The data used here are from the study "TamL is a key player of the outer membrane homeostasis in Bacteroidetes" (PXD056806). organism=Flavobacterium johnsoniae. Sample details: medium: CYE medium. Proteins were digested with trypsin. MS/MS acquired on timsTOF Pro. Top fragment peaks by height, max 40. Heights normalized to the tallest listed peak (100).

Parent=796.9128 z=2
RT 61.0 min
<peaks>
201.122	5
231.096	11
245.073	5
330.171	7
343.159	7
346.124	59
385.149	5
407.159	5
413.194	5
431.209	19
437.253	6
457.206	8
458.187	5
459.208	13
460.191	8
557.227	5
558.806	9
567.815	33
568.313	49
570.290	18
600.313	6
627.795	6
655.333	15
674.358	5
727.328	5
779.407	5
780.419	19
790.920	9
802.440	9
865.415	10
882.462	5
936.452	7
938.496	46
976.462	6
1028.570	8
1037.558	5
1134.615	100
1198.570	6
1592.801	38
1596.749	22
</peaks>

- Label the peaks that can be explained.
  y3 (437.253); y6 (780.419); y8 (938.496); y9 (1037.558); y10 (1134.615); y10 2+ (567.815); b2 (231.096); b3 (346.124); b4 (459.208); b6 (655.333); y10-H2O 2+ (558.806)

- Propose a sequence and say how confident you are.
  {"TEDLPVGTTEIVYR": "confident, 99%"}

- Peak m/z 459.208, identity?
  At m/z 459.208: b4, corresponding to the first 4 residues (TEDL), charge 1+.

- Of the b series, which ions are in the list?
  b2, b3, b4 and b6.